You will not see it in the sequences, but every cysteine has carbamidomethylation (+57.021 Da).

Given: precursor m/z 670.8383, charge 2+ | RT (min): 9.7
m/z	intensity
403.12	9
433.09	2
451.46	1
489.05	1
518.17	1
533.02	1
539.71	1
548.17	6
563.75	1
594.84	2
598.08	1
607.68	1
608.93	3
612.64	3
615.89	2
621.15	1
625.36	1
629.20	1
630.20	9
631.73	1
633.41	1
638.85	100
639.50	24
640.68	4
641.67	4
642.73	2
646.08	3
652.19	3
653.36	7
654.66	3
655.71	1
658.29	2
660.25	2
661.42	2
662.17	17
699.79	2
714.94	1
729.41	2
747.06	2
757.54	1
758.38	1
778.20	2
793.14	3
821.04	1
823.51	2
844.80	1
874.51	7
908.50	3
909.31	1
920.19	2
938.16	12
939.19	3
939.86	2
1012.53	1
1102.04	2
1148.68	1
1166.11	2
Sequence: YLRDM(ox)KDVER
Est. probability: 0.99
Modifications: oxidation on M5 | Chemical formula: C56H93N17O19S | Error: +4.9 ppm | Explained intensity: 13% | Neutral mass: 1339.662 Da | Order not shown by the fragments: Y1-D4, K6-D7, V8-R10
Explained peaks:
- 938.16: b7
- 403.12: y3
- 548.17: b4
- 646.08: y5
- 939.19: b7 iso1
- 793.14: y6

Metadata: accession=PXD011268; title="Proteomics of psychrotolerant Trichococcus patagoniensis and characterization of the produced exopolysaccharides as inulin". Origin (species): Trichococcus patagoniensis. Conditions of this sample: strain: DSM 18806T; material: cells; treatment: growth at 0 °C; extract: French press lysate, in-gel tryptic digest; fraction: gel slice c. Enzymatic digestion was performed using trypsin. Measured on LTQ Orbitrap (CID). Expect fragment mass errors of up to 0.5 m/z.